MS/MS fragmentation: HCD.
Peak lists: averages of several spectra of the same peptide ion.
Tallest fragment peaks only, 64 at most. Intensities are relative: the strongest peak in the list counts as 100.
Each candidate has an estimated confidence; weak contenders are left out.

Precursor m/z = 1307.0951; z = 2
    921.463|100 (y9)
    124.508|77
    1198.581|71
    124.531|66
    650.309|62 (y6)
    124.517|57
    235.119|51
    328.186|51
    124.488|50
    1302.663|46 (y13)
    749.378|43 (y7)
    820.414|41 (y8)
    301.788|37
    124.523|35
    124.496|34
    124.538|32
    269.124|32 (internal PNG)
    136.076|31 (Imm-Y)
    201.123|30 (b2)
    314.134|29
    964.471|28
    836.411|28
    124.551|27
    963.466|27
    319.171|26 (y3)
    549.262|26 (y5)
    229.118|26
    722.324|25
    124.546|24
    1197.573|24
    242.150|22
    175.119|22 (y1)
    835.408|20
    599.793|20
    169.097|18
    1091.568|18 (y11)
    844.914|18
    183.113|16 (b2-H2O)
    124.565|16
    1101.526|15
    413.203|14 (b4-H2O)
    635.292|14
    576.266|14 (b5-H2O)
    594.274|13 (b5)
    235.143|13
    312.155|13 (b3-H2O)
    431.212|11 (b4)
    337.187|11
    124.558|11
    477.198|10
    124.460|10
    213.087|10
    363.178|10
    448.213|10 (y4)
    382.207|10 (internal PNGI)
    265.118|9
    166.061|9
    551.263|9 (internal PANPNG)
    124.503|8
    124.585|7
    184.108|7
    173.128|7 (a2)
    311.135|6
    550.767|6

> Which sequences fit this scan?
VTETYPANPNGS[Phospho]PNGITAVTTESGR
P(correct): 99%

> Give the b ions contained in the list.
b2, b4 and b5.

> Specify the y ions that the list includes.
y1, y3, y4, y5, y6, y7, y8, y9, y11 and y13.